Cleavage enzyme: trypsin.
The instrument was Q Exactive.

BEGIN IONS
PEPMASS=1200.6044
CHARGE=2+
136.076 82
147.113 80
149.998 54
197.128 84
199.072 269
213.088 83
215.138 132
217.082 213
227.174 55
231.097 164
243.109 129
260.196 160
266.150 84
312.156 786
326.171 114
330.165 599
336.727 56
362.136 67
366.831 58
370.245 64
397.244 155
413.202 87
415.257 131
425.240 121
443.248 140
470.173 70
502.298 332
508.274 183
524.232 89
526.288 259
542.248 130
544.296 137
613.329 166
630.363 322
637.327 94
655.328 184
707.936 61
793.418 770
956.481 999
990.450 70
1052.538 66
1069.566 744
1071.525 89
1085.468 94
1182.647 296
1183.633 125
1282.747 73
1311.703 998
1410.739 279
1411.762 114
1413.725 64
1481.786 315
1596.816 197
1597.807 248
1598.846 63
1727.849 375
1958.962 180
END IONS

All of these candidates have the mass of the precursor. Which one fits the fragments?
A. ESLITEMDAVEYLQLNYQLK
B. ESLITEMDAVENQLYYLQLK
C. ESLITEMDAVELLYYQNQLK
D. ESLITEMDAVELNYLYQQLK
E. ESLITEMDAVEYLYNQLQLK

The answer is ESLITEMDAVELLYYQNQLK, option C. Matched b and y ions by option: 13 for A, 13 for B, 17 for C, 14 for D and 13 for E.

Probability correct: 0.99
Assignments: 136.076 is Imm-Y, 147.113 is y1, 197.128 is internal IT-H2O, 199.072 is b2-H2O, 213.088 is internal TE-H2O, 215.138 is internal IT, 217.082 is b2, 227.174 is internal LI, 231.097 is internal TE, 243.109 is internal QN, 260.196 is y2, 312.156 is b3-H2O, 330.165 is b3, 362.136 is internal TEM, 370.245 is y3-H2O, 415.257 is a4, 425.240 is b4-H2O, 443.248 is b4, 502.298 is y4, 526.288 is b5-H2O, 544.296 is b5, 613.329 is y5-NH3, 630.363 is y5, 655.328 is b6-H2O, 793.418 is y6, 956.481 is y7, 990.450 is b9, 1052.538 is y8-NH3, 1069.566 is y8, 1182.647 is y9, 1311.703 is y10, 1481.786 is y12, 1596.816 is y13, 1597.807 is y13 isotope, 1727.849 is y14